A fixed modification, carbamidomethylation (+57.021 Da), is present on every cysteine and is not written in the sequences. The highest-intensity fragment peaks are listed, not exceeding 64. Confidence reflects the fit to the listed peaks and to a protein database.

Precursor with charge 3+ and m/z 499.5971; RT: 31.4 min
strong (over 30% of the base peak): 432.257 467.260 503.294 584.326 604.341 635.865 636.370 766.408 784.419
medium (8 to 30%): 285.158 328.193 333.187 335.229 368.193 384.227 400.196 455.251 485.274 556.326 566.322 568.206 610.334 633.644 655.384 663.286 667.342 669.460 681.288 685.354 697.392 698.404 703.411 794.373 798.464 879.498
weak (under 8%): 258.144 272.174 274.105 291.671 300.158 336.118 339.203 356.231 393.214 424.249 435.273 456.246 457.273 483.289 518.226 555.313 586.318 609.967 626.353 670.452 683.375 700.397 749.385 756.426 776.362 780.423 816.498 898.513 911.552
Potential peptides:
1) YGDTMLLVTAVSAR: 99%
Formula: C65H109N17O21S
Calculated mass: 1495.7705 Da
Error: -0.7 ppm
Matched intensity: 36%
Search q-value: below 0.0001
From protein: Polyribonucleotide nucleotidyltransferase (pnp, Q1DAM1)
Species: Myxococcus xanthus
Neutral mass: 1495.769 Da
Stretches of unproven order: Y1-D3, T4-M5, S12-R14
Peak identities:
ion	m/z
y3	333.187
y4	432.257
y5	503.294
y6	604.341
y7	703.411
y8	816.498
b3	336.118
b5	568.206
b6	681.288
b7	794.373
y5-H2O	485.274
y9-H2O	911.552
b6-H2O	663.286
b7-H2O	776.362
internal AVS	258.144
internal GDT	274.105

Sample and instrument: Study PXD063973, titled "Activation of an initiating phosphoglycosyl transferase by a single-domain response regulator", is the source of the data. The sample comes from Myxococcus xanthus DK 1622. Digestion: trypsin. How were the spectra acquired? On Orbitrap Exploris 480, using HCD.